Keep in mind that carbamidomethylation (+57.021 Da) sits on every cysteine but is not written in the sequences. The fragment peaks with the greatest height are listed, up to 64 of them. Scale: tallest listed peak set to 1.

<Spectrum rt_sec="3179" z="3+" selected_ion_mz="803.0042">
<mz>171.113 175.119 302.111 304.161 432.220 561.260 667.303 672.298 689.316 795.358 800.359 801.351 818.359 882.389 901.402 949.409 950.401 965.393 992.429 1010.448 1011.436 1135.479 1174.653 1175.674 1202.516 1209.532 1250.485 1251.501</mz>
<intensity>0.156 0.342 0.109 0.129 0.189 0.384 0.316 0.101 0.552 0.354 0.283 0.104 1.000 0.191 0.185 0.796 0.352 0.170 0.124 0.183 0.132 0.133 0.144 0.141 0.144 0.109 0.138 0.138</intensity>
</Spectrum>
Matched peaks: 171.11 -> b2, 175.12 -> y1, 302.11 -> internal DW, 304.16 -> y2, 432.22 -> y3, 561.26 -> y4, 667.30 -> b6, 672.30 -> y5-17, 689.32 -> y5, 795.36 -> b8, 800.36 -> y6-18, 818.36 -> y6, 882.39 -> b9, 949.41 -> y7, 992.43 -> b10-18, 1010.45 -> b10, 1135.48 -> y8
Peptide: IGETHEGASQM[+15.9949]DWMEQEQER
Confidence in the match: firm, 99%
Runners-up: none found
Modifications: oxidation on M11; Calculated monoisotopic mass: 2405.9852 Da; Mass error: +2.3 ppm; Cleavages seen: 13 of 19; Protein match: Elongation factor G (fusA, Q8DVV4); Residues: 40-59; Species: Streptococcus mutans

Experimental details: The sample under study is from Streptococcus mutans serotype C. Recorded for this sample: material: cytoplasmic membrane; medium: Terleckyj defined medium; genotype: srtA deletion. Digestion: trypsin. Instrument of acquisition: Q Exactive HF.